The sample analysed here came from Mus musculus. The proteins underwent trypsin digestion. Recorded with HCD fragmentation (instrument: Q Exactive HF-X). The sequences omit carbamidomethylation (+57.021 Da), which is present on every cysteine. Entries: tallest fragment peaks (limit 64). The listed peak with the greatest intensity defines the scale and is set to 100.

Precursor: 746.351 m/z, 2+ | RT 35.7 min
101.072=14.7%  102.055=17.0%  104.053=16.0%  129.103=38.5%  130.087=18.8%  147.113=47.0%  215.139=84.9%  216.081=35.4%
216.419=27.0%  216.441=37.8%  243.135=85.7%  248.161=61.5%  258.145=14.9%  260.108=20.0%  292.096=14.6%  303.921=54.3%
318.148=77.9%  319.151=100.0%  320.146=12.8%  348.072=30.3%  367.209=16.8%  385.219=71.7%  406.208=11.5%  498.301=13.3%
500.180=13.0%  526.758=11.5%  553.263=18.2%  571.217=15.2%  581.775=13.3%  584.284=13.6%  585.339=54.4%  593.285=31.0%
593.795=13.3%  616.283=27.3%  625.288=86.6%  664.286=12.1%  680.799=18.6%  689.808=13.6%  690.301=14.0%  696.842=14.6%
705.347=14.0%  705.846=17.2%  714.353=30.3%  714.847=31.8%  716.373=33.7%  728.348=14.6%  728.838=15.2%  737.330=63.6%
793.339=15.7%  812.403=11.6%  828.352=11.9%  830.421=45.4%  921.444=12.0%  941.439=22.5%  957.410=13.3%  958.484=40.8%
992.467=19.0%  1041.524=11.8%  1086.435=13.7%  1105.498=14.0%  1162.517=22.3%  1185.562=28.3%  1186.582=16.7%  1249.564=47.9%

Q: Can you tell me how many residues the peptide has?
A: Residues: 13.

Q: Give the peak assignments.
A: 147.113: y1 +K; 248.161: y2 +T; 385.219: y3 +H; 498.301: y4 +I; 585.339: y5 +S; 716.373: y6 +M; 830.421: y7 +N; 958.484: y8 +Q; 1105.498: y9 +M[Oxidation]; 553.263: y9²⁺; 1162.517: y10 +G; 581.775: y10²⁺; 1249.564: y11 +S; 625.288: y11²⁺; 689.808: y12²⁺ +E; 243.135: b2 +LE; 129.103: y1-H2O; 130.087: y1-NH3; 367.209: y3-H2O; 812.403: y7-H2O; 941.439: y8-NH3; 1185.562: y11-CH4SO; 593.285: y11-CH4SO²⁺; 616.283: y11-H2O²⁺; 680.799: y12-H2O²⁺; 664.286: b12-H2O²⁺; 215.139: a2; 714.353: precursor-CH4SO²⁺; 292.096: int. SGM[Oxidation]; 101.072: imm. Q; 102.055: imm. E; 104.053: imm. M

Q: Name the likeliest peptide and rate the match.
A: LESGM[Oxidation]QNMSIHTK
Assignment confidence: 99%
Alternatives: none

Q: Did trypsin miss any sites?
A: None were missed.

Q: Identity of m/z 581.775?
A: m/z 581.775 is y10²⁺: the last 10 residues (GMQNMSIHTK), charge 2+.

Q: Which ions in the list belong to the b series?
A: b2.